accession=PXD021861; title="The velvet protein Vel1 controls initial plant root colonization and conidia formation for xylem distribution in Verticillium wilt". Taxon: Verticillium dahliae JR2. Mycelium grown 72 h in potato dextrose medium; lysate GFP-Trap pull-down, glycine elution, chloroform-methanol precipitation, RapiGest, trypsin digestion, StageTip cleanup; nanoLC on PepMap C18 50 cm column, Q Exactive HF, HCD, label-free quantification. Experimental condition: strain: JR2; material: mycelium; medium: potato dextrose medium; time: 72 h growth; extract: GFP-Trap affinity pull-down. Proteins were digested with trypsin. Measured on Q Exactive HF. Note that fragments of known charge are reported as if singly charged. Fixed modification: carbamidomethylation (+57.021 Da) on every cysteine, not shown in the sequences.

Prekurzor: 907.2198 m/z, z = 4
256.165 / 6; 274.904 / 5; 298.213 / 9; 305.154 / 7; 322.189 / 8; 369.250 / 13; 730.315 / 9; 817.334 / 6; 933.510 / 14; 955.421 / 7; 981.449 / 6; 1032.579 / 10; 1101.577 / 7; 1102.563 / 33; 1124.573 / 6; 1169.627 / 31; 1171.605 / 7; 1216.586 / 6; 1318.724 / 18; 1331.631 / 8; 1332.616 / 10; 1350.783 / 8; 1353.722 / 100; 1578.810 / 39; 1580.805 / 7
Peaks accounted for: 322.19 b3, 730.32 PDFNQQ internal, 933.51 b9, 1032.58 b10, 1169.63 y10, 1318.72 b13, 1353.72 y12, 1578.81 y14
Proposed sequence: AHLKPISDAVQASPDFNQQPQPSPDNDLELLLK
ID confidence: 60%
Other candidates: -